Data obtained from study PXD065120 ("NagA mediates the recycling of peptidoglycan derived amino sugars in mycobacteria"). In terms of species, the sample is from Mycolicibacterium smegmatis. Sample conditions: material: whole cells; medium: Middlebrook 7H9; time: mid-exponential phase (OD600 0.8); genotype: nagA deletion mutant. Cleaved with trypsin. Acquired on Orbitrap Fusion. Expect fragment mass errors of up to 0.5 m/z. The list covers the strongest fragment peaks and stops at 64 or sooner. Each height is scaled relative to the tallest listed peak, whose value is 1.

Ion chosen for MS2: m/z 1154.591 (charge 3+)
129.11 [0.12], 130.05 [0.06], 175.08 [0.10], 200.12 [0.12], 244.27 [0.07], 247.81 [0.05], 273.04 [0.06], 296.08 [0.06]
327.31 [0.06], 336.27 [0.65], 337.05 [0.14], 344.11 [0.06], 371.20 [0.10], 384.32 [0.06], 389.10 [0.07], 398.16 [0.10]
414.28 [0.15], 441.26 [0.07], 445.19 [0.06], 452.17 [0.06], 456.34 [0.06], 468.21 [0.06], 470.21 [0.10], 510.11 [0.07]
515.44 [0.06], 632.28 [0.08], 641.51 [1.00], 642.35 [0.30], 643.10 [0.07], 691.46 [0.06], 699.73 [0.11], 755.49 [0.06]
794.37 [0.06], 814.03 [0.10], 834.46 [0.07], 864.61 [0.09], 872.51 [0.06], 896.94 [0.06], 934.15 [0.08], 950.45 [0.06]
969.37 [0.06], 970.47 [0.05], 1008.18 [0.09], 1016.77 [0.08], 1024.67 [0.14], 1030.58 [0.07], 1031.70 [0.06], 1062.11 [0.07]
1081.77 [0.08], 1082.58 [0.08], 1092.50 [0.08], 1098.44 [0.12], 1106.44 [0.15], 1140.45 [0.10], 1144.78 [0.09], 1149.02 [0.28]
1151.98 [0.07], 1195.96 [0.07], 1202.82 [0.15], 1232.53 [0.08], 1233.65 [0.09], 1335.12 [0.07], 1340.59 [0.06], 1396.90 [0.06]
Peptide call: AVPEQIRPWVPGTYVTLGTDGFGFSDTRPAAR
How sure: fairly confident
Runners-up: none close
Molecular formula: C157H237N43O46
Calculated monoisotopic mass: 3460.7528 Da
Intensity explained: 36%
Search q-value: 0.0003
Taxon: Mycolicibacterium smegmatis
Measured neutral mass: 3460.751 Da
Peak labels:
mz,ion
175.08,y1
414.28,y4
336.27,y6^2
641.51,y12^2
834.46,y16^2
794.37,b7
398.16,b7^2
1024.67,b19-18^2
1149.02,precursor-18^3